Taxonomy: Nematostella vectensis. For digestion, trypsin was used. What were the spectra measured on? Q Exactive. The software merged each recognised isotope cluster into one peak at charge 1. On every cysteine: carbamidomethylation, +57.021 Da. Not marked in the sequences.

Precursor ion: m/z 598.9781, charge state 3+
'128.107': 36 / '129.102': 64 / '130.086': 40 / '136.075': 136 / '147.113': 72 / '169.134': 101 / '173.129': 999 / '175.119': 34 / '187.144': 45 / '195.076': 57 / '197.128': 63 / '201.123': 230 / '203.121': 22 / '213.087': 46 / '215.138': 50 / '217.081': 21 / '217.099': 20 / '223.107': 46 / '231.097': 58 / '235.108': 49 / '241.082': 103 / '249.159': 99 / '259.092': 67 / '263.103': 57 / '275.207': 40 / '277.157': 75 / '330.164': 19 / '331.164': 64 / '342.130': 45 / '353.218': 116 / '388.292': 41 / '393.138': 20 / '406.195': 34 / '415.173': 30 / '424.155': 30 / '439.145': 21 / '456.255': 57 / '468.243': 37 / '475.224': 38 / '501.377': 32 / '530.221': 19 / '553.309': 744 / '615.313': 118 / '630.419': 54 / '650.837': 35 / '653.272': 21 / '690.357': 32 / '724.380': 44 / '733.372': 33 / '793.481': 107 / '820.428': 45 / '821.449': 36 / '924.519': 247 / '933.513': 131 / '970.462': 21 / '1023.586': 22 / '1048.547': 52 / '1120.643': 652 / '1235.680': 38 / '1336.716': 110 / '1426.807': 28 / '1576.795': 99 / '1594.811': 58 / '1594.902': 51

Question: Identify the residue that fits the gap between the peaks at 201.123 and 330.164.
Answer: Observed 129.041, residue mass 129.043, matched to glutamate (E).

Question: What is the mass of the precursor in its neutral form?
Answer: The value is 1793.912 Da, the product of (m/z − 1.00728) and 3.

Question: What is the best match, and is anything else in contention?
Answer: SLEETDPVMYEILKK (confidence 99%)

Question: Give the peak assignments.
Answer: [(129.102, "y1-H2O+"), (130.086, "y1-NH3+"), (136.075, "imm. Y"), (147.113, "y1+"), (169.134, "internal PV-CO"), (173.129, "a2+"), (197.128, "internal PV"), (201.123, "b2+"), (213.087, "internal DP"), (217.081, "internal TD"), (231.097, "internal ET"), (241.082, "internal EE-H2O"), (259.092, "internal EE"), (275.207, "y2+"), (330.164, "b3+"), (388.292, "y3+"), (406.195, "internal YEI"), (424.155, "internal MYE"), (501.377, "y4+"), (630.419, "y5+"), (724.380, "y12-H2O++"), (793.481, "y6+"), (924.519, "y7+"), (1023.586, "y8+"), (1120.643, "y9+"), (1235.680, "y10+"), (1336.716, "y11+"), (1576.795, "y13-H2O+"), (1594.811, "y13+")]

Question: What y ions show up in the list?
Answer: y1, y2, y3, y4, y5, y6, y7, y8, y9, y10, y11 and y13.

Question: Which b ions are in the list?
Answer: b2 and b3.

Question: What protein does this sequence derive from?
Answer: Serine hydroxymethyltransferase (NEMVEDRAFT_v1g129467, A7SS63), residues 15 to 29.

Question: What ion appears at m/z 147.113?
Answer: The ion y1+ accounts for m/z 147.113: the last residue (K), charge 1+.